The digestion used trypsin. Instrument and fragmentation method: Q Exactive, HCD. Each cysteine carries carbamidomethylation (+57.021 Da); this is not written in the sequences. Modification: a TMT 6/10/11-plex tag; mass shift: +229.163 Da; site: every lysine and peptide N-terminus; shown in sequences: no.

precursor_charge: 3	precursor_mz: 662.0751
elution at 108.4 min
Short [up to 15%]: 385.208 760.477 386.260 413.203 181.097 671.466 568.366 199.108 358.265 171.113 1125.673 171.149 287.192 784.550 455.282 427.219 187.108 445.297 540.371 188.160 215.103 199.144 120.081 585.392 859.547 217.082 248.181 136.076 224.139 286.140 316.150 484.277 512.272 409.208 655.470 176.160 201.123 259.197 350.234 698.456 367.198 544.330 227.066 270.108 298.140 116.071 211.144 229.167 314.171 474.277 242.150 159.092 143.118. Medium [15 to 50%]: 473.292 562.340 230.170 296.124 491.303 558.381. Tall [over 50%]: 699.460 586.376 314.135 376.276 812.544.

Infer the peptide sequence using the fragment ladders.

The precursor's neutral mass is 1983.203 Da, given m/z 662.0751 and charge 3+.

y series, C-terminal end first, starting from the mass of water plus a proton (19.018):
y1 376.276: +357.258 = K(+229.16)
y2 491.303: +115.027 = D
y3 562.340: +71.037 = A
y5 760.477: +198.137 = a gap consistent with V + V
y6 859.547: +99.070 = V
MH+ minus the last y ion: 1124.66 = a stretch that the mass alone does not identify

In the b series, reading runs from the N-terminus and begins at a proton (1.007):
b1 287.192: +286.185 = G with the terminal +229.16
b2 386.260: +99.068 = V
b3 473.292: +87.032 = S
b4 586.376: +113.084 = L/I
b5 699.460: +113.084 = L/I
b6 812.544: +113.084 = L/I
b 1125.673: +313.129 = a stretch that the mass alone does not identify

These singly charged ions give only part of the sequence: GVSLLL(313.129 Da)V(198.137 Da)ADK. L = Leu or Ile.

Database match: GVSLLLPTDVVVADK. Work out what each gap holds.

PTD weighs 313.127, for the gap of 313.129.
VV weighs 198.137, for the gap of 198.137.
Calculated mass 1983.202 Da; observed 1983.203 Da.

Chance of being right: 99%
Identified fragments:
376.276: y1+
491.303: y2+
562.340: y3+
760.477: y5+
859.547: y6+
287.192: b1+
386.260: b2+
473.292: b3+
586.376: b4+
699.460: b5+
812.544: b6+
1125.673: b9+
474.277: y2-NH3+
544.330: y3-H2O+
455.282: b3-H2O+
568.366: b4-H2O+
259.197: a1+
358.265: a2+
445.297: a3+
558.381: a4+
671.466: a5+
784.550: a6+
143.118: internal VA-CO
171.113: internal VA
171.149: internal VV-CO
181.097: internal PT-H2O
187.108: internal VS
199.108: internal PT
199.144: internal VV
201.123: internal SL
211.144: internal LP
215.103: internal DV
217.082: internal TD
286.140: internal VAD
296.124: internal PTD-H2O
298.140: internal TDV-H2O
314.135: internal PTD
314.171: internal DVV
316.150: internal TDV
385.208: internal VVAD
413.203: internal PTDV
427.219: internal LPTD
512.272: internal PTDVV
230.170: tag ion